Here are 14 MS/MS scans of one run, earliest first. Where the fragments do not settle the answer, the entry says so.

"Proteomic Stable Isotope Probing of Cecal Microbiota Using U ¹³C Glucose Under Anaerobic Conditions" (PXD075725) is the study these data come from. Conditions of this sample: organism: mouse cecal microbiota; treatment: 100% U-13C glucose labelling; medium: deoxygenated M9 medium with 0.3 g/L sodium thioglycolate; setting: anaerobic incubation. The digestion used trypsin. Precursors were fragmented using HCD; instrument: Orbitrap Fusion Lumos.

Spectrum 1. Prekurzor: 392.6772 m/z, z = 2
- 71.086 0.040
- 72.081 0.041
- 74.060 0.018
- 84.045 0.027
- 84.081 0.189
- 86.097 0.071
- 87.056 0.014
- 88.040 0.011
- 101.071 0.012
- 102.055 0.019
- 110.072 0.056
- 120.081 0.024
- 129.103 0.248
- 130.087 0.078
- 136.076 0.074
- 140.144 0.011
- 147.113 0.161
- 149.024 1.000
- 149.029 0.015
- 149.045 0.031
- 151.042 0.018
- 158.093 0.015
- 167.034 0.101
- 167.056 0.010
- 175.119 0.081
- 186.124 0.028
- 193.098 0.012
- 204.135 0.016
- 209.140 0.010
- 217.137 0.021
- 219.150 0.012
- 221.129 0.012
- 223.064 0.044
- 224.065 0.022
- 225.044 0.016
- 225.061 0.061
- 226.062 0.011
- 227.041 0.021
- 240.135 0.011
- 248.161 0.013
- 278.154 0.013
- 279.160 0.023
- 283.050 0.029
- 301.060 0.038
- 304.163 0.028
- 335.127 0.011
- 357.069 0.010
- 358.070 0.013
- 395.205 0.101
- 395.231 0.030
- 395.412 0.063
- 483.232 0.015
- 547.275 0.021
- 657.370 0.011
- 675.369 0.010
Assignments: none
Best candidate: unidentified

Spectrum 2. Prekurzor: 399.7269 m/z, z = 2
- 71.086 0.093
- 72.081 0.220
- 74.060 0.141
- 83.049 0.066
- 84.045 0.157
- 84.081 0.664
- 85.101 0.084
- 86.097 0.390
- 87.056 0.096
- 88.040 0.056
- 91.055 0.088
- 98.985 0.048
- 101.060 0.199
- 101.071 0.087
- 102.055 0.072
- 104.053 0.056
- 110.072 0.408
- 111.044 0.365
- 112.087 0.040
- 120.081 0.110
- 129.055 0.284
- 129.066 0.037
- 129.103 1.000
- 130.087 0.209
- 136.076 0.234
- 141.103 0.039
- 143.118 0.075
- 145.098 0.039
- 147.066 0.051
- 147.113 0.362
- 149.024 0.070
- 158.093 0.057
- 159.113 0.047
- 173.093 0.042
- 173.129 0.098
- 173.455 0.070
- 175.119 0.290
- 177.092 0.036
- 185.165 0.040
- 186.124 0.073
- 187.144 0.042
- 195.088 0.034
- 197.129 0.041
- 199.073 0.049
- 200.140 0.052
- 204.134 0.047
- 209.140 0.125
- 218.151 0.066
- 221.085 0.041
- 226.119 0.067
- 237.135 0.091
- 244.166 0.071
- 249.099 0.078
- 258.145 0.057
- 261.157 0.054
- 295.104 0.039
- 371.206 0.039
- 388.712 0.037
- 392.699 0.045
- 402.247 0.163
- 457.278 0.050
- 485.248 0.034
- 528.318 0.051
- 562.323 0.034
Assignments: none
Best candidate: no confident match

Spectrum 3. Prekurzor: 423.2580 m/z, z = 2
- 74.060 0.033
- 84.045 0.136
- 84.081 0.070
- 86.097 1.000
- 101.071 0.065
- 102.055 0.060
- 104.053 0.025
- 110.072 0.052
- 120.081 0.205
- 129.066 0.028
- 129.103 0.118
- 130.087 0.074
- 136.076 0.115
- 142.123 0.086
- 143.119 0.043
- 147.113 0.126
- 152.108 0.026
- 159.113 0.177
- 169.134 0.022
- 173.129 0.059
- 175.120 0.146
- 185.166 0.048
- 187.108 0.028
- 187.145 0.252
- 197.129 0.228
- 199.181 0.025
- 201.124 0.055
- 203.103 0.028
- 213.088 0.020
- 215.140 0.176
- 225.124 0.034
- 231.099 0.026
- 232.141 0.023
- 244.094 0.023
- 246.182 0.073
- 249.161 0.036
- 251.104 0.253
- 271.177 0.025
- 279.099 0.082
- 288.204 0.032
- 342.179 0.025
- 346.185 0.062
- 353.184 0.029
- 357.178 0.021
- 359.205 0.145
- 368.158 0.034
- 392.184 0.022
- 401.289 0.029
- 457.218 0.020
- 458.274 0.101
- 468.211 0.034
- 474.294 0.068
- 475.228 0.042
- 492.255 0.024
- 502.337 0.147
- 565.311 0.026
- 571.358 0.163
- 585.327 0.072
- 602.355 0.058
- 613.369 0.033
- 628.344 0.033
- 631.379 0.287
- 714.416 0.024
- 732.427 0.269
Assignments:
imm T	74.060
imm E-H2O	84.045
imm L/I	86.097
imm E	102.055
y1	175.120
a2	187.145
b2-H2O	197.129
TE-CO internal	203.103
TE-H2O internal	213.088
b2	215.140
TE internal	231.099
y2-NH3	271.177
y2	288.204
y3	401.289
y4	502.337
y5-H2O	613.369
y5	631.379
y6-H2O	714.416
y6	732.427
Best candidate: ITETILR
Reliability: 95%
Other candidates: none found
Mass error: -0.4 ppm

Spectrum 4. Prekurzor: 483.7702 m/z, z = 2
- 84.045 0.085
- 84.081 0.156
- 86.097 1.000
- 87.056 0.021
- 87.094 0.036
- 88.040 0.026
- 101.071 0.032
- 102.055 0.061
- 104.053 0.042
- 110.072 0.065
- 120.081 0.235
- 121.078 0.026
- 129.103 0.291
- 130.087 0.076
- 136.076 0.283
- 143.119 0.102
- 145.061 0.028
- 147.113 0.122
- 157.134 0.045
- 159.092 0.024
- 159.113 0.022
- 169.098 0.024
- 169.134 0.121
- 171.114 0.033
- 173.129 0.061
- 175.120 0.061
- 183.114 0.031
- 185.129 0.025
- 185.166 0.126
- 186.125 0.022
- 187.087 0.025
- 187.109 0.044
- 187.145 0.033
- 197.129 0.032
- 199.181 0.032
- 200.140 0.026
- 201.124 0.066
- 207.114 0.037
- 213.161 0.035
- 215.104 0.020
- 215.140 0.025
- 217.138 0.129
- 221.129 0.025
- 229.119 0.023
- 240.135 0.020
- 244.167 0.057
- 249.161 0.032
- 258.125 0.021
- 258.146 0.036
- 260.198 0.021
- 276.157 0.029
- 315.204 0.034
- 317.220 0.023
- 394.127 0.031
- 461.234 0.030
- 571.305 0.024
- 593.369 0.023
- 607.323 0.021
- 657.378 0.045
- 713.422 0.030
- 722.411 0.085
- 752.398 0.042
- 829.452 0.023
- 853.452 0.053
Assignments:
imm E-H2O	84.045
imm K-NH3	84.081
imm L/I	86.097
imm E	102.055
imm M	104.053
y1-H2O	129.103
y1-NH3	130.087
imm Y	136.076
AV-CO internal	143.119
y1	147.113
LA-CO internal	157.134
AV internal	171.114
LA internal	185.129
a2	217.138
y3	317.220
y5	593.369
y6	722.411
y7	853.452
Best candidate: IMEYLAVK
Reliability: 80%
Other candidates: none found

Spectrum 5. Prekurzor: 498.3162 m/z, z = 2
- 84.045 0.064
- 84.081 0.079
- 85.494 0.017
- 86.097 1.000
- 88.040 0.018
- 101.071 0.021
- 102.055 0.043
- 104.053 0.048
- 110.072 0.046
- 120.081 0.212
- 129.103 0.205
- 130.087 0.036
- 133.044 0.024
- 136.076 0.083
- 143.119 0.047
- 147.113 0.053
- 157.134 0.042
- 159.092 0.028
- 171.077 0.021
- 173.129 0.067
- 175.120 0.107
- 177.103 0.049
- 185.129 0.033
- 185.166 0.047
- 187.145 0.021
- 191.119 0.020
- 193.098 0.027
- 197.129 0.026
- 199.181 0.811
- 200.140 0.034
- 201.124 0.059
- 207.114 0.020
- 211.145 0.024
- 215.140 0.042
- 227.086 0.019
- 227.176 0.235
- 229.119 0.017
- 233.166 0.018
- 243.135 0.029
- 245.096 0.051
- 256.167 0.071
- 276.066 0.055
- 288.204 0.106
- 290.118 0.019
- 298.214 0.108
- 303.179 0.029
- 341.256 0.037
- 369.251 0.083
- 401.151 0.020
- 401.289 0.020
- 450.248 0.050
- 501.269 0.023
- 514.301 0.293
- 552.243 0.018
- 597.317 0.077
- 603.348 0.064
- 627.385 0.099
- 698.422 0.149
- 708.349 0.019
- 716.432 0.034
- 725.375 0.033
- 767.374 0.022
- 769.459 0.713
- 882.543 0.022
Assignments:
imm E-H2O	84.045
imm L/I	86.097
imm E	102.055
IA-CO internal	157.134
y1	175.120
IA internal	185.129
a2	199.181
LP internal	211.145
EI-CO internal	215.140
b2	227.176
EI internal	243.135
IAA internal	256.167
y2	288.204
b3	298.214
a4	341.256
b4	369.251
y4	514.301
y5	627.385
y6	698.422
y7	769.459
y8	882.543
Best candidate: LIAALPEIR
Reliability: 95%
Other candidates: none found
Mass error: +0.3 ppm

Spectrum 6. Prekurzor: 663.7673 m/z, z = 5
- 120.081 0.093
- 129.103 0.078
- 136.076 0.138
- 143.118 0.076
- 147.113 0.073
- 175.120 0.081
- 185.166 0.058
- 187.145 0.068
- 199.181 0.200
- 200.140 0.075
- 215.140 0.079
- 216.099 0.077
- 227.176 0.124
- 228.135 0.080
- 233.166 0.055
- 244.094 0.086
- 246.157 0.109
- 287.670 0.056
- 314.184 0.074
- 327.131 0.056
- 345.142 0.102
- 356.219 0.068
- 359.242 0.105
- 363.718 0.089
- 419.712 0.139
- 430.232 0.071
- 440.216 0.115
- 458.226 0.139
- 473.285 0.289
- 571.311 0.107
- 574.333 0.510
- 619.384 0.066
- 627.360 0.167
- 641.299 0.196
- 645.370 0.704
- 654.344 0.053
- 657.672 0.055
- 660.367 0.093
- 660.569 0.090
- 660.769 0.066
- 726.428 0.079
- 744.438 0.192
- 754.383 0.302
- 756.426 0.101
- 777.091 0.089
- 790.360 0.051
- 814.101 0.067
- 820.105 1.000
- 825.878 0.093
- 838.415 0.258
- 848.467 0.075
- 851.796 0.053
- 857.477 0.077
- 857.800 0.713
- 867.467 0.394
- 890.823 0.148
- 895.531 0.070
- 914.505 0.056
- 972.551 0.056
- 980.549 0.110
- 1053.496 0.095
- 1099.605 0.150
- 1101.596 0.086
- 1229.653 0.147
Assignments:
y1	175.120
a2	187.145
VQ-CO internal	200.140
b2	215.140
TN internal	216.099
VQ internal	228.135
y2	246.157
y5++	287.670
y6-H2O++	314.184
y3	359.242
y7-H2O++	363.718
DKDV internal	458.226
y4	473.285
y5	574.333
y6-H2O	627.360
y6	645.370
b6-H2O	654.344
precursor-NH3^5	660.367
precursor-NH3^5 M+1	660.569
precursor-NH3^5 M+2	660.769
y7-H2O	726.428
y7	744.438
b20+++	777.091
b21+++	820.105
b22+++	857.800
b23+++	890.823
b24+++	914.505
b21++	1229.653
Best candidate: LTDKDVQINIHEIKRPELDAEIVATNIAR
Reliability: 90%
Other candidates: none found
Mass error: +0.2 ppm

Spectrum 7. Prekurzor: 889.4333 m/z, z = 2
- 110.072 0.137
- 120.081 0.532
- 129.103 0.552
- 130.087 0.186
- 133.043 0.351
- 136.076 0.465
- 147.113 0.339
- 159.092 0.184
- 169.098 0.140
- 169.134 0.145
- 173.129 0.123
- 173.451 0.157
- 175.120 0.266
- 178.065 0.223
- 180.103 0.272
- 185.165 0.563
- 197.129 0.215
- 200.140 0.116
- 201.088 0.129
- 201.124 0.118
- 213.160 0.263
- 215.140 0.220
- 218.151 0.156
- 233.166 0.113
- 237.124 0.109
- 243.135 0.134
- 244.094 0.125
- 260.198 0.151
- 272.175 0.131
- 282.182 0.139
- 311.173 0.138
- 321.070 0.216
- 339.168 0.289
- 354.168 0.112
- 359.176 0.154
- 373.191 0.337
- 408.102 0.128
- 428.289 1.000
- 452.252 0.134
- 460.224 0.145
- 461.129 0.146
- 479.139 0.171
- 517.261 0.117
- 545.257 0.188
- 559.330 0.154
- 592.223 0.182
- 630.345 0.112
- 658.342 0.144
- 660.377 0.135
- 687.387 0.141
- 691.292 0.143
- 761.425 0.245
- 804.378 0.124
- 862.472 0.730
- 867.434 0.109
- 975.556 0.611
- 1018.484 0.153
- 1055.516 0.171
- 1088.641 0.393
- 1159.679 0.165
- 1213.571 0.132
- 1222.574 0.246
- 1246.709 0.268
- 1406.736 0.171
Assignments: none
Best candidate: no peptide assigned

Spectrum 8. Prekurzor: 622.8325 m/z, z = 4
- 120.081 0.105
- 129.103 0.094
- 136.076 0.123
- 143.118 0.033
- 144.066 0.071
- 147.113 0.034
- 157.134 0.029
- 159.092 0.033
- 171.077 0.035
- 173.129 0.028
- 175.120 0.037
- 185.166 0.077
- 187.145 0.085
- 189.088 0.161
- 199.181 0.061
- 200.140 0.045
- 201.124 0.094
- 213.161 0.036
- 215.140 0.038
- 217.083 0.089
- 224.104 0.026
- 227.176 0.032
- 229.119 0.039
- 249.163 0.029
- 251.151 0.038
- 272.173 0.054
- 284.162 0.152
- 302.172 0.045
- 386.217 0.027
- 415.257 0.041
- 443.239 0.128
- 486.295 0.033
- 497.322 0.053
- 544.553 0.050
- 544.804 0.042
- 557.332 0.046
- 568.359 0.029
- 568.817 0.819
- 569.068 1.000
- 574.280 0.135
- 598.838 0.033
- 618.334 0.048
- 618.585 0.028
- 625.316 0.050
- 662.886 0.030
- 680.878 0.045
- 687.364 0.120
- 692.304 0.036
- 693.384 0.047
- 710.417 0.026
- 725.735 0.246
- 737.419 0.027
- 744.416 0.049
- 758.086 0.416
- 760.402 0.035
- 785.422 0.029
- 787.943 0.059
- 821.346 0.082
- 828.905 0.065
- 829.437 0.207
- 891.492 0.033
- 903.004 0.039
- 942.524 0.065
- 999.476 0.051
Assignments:
imm F	120.081
imm Y	136.076
y1	175.120
a2	189.088
b2	217.083
y4++	249.163
y2	272.173
y4	497.322
y19++++	544.553
y19++++ M+1	544.804
y5	568.359
y20++++	568.817
y20++++ M+1	569.068
precursor-H2O++++	618.334
precursor-NH3++++	618.585
y18+++	693.384
y19+++	725.735
y20+++	758.086
Best candidate: DTPPSSIFAVYKELEKDAPKPR
Reliability: 75%
Other candidates: none found

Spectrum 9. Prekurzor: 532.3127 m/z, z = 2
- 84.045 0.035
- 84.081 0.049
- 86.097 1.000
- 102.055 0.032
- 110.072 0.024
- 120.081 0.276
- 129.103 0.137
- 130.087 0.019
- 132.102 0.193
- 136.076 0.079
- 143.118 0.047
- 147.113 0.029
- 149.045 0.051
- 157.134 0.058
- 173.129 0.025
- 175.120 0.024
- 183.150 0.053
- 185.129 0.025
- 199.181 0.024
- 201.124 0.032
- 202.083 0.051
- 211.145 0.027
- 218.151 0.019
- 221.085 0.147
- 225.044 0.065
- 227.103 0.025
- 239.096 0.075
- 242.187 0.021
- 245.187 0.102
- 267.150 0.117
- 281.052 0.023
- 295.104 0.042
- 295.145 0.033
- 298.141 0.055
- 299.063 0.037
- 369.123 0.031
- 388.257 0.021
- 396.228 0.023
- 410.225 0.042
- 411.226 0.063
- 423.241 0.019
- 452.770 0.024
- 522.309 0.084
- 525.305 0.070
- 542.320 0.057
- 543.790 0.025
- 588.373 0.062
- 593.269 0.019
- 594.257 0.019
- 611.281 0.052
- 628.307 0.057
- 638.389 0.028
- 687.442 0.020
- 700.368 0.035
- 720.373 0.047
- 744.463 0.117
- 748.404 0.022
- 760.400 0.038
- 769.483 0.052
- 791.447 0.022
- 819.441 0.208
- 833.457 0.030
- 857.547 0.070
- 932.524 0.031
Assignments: none
Best candidate: unidentified

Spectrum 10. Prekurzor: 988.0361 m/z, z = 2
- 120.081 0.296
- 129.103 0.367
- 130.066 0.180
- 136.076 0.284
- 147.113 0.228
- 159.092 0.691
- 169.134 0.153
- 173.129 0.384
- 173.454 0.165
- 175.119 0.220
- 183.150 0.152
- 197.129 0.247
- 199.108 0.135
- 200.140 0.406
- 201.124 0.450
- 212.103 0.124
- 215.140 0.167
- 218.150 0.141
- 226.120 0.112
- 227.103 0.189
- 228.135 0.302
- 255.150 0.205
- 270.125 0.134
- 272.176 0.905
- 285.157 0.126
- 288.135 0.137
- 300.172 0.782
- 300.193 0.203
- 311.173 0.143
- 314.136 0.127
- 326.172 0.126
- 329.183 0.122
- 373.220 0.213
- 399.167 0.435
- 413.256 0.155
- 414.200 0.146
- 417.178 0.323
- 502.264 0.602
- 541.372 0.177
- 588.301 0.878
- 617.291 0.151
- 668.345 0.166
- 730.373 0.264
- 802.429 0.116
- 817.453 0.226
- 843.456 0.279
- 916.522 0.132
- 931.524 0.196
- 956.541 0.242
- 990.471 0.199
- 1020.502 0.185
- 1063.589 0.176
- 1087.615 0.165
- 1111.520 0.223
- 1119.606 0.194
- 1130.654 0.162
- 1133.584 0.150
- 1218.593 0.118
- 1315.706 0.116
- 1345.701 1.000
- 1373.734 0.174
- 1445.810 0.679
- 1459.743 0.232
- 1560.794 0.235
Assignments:
imm F	120.081
imm W	159.092
y1	175.119
GGL internal	228.135
b2-H2O	270.125
b2	288.135
GGLT internal	329.183
b3-H2O	399.167
b3	417.178
y9	817.453
y10	916.522
y11	1063.589
y15	1445.810
Best candidate: WTEIPTALFVGGLTSAGVR
Reliability: 90%
Other candidates: none found
Mass error: +0.1 ppm

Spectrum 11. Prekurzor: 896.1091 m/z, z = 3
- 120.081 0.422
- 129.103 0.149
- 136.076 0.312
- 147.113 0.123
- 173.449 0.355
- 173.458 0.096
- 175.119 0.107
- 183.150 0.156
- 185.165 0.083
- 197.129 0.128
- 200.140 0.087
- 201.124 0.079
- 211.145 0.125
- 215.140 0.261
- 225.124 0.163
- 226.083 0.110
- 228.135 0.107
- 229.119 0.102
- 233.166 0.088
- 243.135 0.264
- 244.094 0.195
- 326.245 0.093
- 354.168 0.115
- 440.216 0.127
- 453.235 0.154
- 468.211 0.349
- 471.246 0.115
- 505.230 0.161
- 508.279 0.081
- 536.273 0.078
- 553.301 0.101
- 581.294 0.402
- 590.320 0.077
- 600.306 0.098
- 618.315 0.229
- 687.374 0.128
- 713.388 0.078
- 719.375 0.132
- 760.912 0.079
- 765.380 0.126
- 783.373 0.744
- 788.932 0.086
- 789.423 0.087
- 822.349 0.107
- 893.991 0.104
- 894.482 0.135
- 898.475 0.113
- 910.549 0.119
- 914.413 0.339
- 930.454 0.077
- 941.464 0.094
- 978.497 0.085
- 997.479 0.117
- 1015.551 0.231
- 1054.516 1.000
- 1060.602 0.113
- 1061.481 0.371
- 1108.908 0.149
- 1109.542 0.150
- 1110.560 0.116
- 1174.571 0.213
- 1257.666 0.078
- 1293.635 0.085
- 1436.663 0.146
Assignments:
imm F	120.081
y1-H2O	129.103
imm Y	136.076
y1	147.113
y9++	508.279
y10-NH3++	581.294
b7	822.349
y9	1015.551
y11	1293.635
Best candidate: C[+57.0215]EGSFIQPTFIIDYPIEMSPLTK
Reliability: 25%
Other candidates: none found

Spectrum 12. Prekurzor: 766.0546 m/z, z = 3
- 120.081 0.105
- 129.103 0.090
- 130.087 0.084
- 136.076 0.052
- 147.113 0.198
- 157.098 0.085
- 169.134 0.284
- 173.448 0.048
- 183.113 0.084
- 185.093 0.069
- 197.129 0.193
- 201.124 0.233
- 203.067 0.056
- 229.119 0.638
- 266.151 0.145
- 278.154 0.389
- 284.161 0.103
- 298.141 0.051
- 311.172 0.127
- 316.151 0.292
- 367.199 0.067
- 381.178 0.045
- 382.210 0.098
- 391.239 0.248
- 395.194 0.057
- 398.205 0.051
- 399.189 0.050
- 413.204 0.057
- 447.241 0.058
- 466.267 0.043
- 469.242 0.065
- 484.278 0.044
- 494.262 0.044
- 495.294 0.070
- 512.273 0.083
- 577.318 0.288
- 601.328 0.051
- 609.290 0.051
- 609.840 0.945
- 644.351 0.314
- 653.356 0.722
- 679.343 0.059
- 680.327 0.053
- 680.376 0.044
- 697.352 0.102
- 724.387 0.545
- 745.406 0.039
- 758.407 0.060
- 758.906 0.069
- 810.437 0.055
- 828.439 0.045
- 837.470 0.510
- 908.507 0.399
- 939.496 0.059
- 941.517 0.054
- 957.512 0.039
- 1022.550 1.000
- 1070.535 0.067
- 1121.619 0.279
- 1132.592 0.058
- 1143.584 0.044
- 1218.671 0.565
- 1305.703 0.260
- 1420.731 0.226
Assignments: none
Best candidate: none found

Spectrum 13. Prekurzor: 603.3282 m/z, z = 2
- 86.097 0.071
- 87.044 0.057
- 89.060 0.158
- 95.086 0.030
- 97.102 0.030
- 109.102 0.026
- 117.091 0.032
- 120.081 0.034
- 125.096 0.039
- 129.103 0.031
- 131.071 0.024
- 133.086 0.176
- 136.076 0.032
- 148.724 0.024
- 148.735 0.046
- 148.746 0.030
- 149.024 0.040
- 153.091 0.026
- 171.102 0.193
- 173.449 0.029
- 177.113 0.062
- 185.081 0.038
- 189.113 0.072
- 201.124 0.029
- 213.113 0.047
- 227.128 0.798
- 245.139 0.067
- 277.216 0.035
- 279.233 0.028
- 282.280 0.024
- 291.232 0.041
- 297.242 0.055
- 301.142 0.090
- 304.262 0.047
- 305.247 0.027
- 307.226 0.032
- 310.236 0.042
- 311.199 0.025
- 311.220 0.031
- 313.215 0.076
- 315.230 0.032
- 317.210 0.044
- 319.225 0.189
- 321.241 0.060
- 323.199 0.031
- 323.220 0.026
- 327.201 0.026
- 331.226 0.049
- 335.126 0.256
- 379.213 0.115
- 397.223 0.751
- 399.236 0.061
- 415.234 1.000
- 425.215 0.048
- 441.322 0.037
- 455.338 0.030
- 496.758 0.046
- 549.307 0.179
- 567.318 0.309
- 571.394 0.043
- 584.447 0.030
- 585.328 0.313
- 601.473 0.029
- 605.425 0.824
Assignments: none
Best candidate: no confident match

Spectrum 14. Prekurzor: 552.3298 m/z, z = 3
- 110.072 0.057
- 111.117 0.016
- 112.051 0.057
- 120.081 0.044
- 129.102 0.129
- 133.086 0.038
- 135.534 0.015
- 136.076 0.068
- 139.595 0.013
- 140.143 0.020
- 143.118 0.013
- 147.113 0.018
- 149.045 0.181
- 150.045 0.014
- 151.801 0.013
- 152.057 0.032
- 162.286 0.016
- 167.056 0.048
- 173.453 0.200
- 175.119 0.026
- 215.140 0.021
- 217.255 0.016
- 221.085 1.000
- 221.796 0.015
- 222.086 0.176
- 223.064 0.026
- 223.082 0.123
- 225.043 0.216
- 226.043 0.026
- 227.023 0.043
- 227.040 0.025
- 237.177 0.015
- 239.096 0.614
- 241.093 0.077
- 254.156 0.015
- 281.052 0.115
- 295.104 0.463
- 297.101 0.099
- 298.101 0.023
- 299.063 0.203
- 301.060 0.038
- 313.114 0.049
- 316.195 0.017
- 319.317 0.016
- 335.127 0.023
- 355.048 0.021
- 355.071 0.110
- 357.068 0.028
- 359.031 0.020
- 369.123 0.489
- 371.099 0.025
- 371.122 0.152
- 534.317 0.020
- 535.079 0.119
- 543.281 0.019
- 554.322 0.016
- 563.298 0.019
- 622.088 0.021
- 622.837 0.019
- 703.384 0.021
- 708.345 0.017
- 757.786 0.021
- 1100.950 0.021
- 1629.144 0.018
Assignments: none
Best candidate: no peptide assigned